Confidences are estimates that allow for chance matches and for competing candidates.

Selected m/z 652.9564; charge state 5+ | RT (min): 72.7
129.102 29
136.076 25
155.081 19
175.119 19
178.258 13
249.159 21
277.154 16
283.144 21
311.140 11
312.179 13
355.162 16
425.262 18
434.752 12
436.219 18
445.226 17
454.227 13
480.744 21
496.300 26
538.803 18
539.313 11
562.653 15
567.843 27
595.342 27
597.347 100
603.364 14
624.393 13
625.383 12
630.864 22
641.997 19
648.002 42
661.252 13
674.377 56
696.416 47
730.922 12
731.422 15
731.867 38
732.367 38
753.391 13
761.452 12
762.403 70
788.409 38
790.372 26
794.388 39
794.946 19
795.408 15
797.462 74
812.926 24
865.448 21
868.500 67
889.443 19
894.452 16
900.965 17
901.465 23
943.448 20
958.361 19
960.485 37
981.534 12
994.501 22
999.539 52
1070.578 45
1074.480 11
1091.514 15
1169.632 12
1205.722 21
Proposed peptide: KVADALANAAGHLDDLPGALSALSDLHAHKLR (90%)
Mods: none
Calculated mass: 3259.7426 Da
Error: +0.9 ppm
Bond coverage: 12 of 31
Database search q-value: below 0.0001
Fragment matches:
- y1, 175.119
- y9(2+), 538.803
- y16(3+), 562.653
- y10(2+), 595.342
- y5, 624.393
- y11(2+), 630.864
- y12(2+), 674.377
- y13(2+), 730.922
- y13(2+) iso1, 731.422
- b15(2+), 731.867
- b15(2+) iso1, 732.367
- y6, 761.452
- b16(2+), 788.409
- y15(2+), 794.946
- b18(2+), 865.448
- b19(2+), 900.965
- b19(2+) iso1, 901.465

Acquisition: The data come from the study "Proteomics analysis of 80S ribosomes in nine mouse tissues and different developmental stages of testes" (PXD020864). Sample source (organism): Mus musculus. Sample conditions: material: kidney; time: adult; extract: 80S ribosome (monosome) proteins. Enzymatic digestion was performed using trypsin. These are HCD spectra acquired on Orbitrap Fusion Lumos.